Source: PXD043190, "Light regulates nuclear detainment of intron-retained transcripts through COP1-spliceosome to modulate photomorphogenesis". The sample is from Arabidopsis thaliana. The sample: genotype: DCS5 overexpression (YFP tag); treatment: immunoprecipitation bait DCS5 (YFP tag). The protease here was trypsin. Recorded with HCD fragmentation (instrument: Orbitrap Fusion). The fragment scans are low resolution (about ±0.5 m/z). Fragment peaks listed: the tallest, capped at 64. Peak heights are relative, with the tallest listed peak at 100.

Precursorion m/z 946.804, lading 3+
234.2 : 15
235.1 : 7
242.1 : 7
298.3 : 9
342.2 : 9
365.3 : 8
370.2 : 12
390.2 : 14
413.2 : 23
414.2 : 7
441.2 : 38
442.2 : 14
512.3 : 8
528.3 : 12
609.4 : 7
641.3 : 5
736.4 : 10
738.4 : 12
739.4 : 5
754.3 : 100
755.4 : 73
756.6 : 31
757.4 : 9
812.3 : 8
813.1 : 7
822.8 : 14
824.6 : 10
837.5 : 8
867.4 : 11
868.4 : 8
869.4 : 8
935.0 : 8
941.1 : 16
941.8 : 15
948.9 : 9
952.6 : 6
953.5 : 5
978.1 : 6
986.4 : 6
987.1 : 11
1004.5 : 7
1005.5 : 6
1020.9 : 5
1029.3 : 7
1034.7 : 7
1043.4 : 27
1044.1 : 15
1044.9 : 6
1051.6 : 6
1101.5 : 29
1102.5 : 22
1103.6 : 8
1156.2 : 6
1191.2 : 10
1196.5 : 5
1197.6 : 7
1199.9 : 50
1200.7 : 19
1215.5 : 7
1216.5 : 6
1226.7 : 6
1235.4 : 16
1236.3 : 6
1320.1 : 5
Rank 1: KAGLAPAEVDEDGKEINPHIPEYMSK
Conf.: very strong
Theoretical neutral mass: 2837.3906 Da | Bonds covered: 16 of 25 | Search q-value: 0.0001 | Measured neutral mass: 2837.390 Da | Stretches of unproven order: K1-A2, G3-L4, P6-A7, E11-D12, G13-I16, P21-E22, S25-K26
Peaks accounted for: y2 at 234.2, y3 at 365.3, y4 at 528.3, y6 at 754.3, y7 at 867.4, y8 at 1004.5, y9 at 1101.5, y10 at 1215.5, y21^2+ at 1199.9, y22^2+ at 1235.4, y24^2+ at 1320.1, b4 at 370.2, b5 at 441.2, b7 at 609.4, b8 at 738.4, b9 at 837.5, b10 at 952.6, b12 at 1196.5, b16^2+ at 812.3, b20^2+ at 1043.4, b22^2+ at 1156.2, y6-18 at 736.4, y10-18 at 1197.6, y16-18^2+ at 935.0, a4 at 342.2, a5 at 413.2, precursor-18^3+ at 941.1, b5 isotope at 442.2, b8 isotope at 739.4, y9 isotope at 1102.5, y10 isotope at 1216.5